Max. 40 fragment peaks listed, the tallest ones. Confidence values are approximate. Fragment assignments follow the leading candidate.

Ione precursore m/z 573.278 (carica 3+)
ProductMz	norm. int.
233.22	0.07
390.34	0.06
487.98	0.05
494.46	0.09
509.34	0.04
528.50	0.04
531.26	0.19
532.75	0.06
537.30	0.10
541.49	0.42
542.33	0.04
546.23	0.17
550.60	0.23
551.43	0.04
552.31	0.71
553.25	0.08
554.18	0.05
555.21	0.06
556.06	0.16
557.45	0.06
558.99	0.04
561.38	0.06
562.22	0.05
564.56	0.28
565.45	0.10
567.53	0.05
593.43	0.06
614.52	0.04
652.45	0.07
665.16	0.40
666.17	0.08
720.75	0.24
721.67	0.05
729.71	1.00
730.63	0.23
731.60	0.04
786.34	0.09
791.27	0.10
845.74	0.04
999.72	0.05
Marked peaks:
233.22	a2
390.34	b3
541.49	y9-H2O^2
550.60	y9^2
567.53	precursor-H2O^3
593.43	b10-H2O^2
614.52	y10^2
665.16	y11^2
720.75	y12-H2O^2 or y12-NH3^2
729.71	y12^2
786.34	y6 or b13^2
Best candidate: M(+15.99)IETQPTDRDDRPK (0.90)
Chemical formula: C69H116N22O27S
Calculated monoisotopic mass: 1716.8101 Da
Share of listed intensity explained: 46%
Bonds covered: 4 of 13
Neutral mass: 1716.812 Da

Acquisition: The sample was obtained from Selaginella moellendorffii. The proteins underwent trypsin digestion. The mass spectrometer was Orbitrap Fusion Lumos. Expect fragment mass errors of up to 0.5 m/z.